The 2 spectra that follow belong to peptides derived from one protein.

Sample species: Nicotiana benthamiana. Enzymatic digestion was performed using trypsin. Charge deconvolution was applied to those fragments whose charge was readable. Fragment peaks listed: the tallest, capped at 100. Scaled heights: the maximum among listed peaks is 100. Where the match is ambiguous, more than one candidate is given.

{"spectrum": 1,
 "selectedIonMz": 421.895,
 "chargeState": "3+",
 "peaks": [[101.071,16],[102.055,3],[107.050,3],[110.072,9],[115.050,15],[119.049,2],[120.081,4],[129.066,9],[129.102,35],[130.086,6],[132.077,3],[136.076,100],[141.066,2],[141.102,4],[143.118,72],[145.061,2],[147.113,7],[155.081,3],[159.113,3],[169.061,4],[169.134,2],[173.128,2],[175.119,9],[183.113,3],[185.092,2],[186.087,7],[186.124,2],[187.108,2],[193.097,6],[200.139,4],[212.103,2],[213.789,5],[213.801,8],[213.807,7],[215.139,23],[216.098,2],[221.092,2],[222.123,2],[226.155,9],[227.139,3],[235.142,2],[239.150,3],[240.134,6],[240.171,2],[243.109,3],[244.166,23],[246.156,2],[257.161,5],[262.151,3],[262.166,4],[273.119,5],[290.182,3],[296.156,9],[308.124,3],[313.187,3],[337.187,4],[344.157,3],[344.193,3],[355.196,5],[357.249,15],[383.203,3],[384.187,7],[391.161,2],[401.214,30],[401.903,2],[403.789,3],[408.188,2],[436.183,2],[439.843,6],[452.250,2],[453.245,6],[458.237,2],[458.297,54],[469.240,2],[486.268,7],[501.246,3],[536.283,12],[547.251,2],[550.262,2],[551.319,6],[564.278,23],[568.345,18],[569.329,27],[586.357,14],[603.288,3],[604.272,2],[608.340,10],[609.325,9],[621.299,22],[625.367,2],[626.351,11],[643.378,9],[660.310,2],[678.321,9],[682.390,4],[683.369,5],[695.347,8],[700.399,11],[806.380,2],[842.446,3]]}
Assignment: KQSGYGGQTKPI, near certain
Assignments: 101.07 [Q immonium] | 115.05 [int. GG] | 120.08 [b2-18(2+)] | 136.08 [Y immonium] | 145.06 [int. SG] | 186.09 [int. GQ] | 193.10 [int. GY-28] | 216.10 [int. QS] | 221.09 [int. GY] | 226.16 [int. KP] | 239.15 [b2-18] | 240.13 [b2-17] | 243.11 [int. GGQ] | 257.16 [b2] | 273.12 [int. QSG] | 308.12 [int. SGY] | 313.19 [y6-18(2+)] | 344.16 [int. GGQT] | 344.19 [b3] | 357.25 [y3] | 383.20 [b4-18] | 384.19 [b4-17] | 401.21 [b4] | 436.18 [int. QSGY] | 458.30 [y4] | 536.28 [a5] | 547.25 [b5-17] | 564.28 [b5] | 568.35 [y5-18] | 569.33 [y5-17] | 586.36 [y5] | 603.29 [b6-18] | 604.27 [b6-17] | 621.30 [b6] | 625.37 [y6-18] | 626.35 [y6-17] | 643.38 [y6] | 660.31 [b7-18] | 678.32 [b7] | 682.39 [y7-18] | 683.37 [y7-17] | 700.40 [y7] | 806.38 [b8]

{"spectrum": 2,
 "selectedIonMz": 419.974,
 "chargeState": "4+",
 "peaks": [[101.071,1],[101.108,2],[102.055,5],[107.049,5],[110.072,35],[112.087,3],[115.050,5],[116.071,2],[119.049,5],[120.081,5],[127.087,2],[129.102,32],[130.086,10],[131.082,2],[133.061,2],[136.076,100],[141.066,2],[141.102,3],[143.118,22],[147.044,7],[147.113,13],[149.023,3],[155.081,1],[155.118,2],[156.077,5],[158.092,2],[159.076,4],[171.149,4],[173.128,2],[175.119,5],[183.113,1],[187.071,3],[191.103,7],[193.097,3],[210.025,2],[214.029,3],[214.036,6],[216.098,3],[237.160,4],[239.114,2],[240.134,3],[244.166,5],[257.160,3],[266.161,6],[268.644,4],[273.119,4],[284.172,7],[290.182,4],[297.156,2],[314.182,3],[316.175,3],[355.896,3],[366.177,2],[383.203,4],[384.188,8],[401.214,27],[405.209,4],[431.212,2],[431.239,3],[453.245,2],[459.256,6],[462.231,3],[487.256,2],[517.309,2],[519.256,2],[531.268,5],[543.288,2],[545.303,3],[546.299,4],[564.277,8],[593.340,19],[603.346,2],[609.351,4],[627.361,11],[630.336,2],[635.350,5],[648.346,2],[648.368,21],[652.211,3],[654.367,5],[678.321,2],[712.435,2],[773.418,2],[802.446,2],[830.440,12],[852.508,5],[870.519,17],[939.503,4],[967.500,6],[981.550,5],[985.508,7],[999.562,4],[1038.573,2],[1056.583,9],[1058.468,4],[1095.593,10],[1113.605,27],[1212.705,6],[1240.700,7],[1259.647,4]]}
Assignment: KQSGYGGQ(deam)TKPIFHK, very likely
Assignments: 101.07 [Q immonium] | 101.11 [a1] | 110.07 [H immonium] | 115.05 [int. GG] | 120.08 [b2-18(2+)] | 129.10 [y1-18] | 130.09 [y1-17] | 136.08 [Y immonium] | 147.11 [y1] | 159.08 [int. GQ(deam)-28] | 187.07 [int. GQ(deam)] | 216.10 [int. QS] | 240.13 [b2-17] | 257.16 [b2] | 266.16 [y2-18] | 273.12 [int. QSG] | 284.17 [y2] | 383.20 [b4-18] | 384.19 [b4-17] | 401.21 [b4] | 431.24 [y3] | 564.28 [b5] | 678.32 [b7] | 852.51 [y7-18] | 870.52 [y7] | 981.55 [y8-18] | 999.56 [y8] | 1038.57 [y9-18] | 1056.58 [y9] | 1095.59 [y10-18] | 1113.61 [y10] | 1259.65 [y11-17]

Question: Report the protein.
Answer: 60S ribosomal protein L44-like (LOC104219623, A0A1U7VKU7, Nicotiana sylvestris).

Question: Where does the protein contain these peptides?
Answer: KQSGYGGQTKPI (69-80), KQSGYGGQTKPIFHK (69-83).

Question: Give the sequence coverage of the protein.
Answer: 15 out of 128 residues (12%).